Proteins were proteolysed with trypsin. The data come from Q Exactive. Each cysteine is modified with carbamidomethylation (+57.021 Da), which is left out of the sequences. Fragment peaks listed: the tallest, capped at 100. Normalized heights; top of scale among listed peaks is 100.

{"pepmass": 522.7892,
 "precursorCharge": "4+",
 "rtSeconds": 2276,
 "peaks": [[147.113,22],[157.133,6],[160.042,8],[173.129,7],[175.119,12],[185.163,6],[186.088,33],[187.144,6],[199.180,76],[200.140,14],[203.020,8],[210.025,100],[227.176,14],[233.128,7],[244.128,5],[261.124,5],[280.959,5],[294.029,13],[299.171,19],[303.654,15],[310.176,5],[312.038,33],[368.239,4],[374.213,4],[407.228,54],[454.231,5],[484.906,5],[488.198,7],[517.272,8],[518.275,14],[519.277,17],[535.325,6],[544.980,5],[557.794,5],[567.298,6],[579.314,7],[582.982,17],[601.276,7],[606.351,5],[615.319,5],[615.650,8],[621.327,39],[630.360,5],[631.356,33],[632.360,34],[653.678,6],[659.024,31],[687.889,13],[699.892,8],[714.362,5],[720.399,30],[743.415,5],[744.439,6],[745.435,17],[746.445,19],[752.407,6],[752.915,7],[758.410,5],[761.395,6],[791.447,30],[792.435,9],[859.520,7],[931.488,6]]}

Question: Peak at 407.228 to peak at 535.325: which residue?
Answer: For a gap of 128.097, the match is lysine (K), with residue mass 128.095.

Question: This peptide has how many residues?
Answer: 18 residues long.

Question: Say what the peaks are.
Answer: 147.113 (y1); 186.088 (AN internal); 199.180 (a2); 200.140 (AK internal); 227.176 (b2); 233.128 (PY-CO internal); 244.128 (DK internal); 261.124 (PY internal); 299.171 (NLA internal); 310.176 (y2); 407.228 (y3); 488.198 (DDKE internal); 535.325 (y4); 567.298 (y10²⁺); 582.982 (y15³⁺); 606.351 (y5); 621.327 (y16³⁺); 631.356 (y11²⁺); 659.024 (y17³⁺); 687.889 (y12²⁺); 714.362 (b6); 720.399 (y6); 743.415 (y13-H2O²⁺); 752.407 (y13²⁺); 752.915 (y13²⁺ 13C); 791.447 (y7); 931.488 (y16²⁺)

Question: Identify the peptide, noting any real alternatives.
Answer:
#1 IIDDKELKDNLANAKPYK 99%

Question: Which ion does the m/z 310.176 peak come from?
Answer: m/z 310.176 is assigned as y2, that is, the last 2 residues (YK), charge 1+.

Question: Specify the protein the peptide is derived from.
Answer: Glutamate synthase [NADPH] large chain (JAO13_33755, A0A8I1ATF8, Burkholderia cepacia), residues 431 to 448; number of other genes with the same peptide: 20.

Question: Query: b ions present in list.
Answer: b2 and b6.